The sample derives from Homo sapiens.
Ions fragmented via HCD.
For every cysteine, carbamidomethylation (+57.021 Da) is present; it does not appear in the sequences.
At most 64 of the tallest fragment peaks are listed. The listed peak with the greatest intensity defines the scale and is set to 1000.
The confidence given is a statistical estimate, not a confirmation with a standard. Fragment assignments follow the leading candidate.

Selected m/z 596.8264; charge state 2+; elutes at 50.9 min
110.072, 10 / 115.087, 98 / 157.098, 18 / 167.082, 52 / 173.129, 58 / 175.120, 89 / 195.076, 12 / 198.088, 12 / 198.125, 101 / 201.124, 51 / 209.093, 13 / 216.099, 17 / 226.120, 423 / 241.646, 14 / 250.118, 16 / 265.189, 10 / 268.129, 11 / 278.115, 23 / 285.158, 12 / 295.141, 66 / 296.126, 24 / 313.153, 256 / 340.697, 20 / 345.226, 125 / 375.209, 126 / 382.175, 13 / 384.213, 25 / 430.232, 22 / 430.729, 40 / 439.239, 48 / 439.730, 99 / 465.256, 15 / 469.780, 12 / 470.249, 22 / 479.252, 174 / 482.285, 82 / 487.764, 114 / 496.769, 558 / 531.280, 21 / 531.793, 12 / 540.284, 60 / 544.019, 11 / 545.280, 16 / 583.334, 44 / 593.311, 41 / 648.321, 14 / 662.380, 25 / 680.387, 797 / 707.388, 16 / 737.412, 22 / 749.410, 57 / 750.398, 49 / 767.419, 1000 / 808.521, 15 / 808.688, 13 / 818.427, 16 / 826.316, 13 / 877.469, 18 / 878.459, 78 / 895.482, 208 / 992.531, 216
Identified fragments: 175.120 -> y_1 +R, 345.226 -> y_3 +GL, 482.285 -> y_4 +H, 583.334 -> y_5 +T, 680.387 -> y_6 +P, 340.697 -> y_6²⁺, 767.419 -> y_7 +S, 384.213 -> y_7²⁺, 895.482 -> y_8 +Q, 992.531 -> y_9 +P, 496.769 -> y_9²⁺, 540.284 -> y_10²⁺ +S, 201.124 -> b_2 +LS, 465.256 -> y_4-NH3, 662.380 -> y_6-H2O, 749.410 -> y_7-H2O, 750.398 -> y_7-NH3, 375.209 -> y_7-H2O²⁺, 877.469 -> y_8-H2O, 878.459 -> y_8-NH3, 439.239 -> y_8-H2O²⁺, 439.730 -> y_8-NH3²⁺, 487.764 -> y_9-H2O²⁺, 531.280 -> y_10-H2O²⁺, 173.129 -> a_2, 198.088 -> internal QS-H2O, 198.125 -> internal PQ-CO, 216.099 -> internal QS, 226.120 -> internal PQ, 295.141 -> internal SPQ-H2O, 313.153 -> internal SPQ, 110.072 -> immonium H
Putative peptide: LSPQSPTHGLR
Match confidence: high, 99%
Close rivals: nothing close
Chemical formula: C51H85N17O16
Theoretical neutral mass: 1191.6360 Da
Error: +1.9 ppm
Bond coverage: 9 of 10
Source protein: Protein fuzzy homolog (FUZ, Q9BT04)
Organism: Homo sapiens
Observed mass: 1191.638 Da
Stretches of unproven order: G9-L10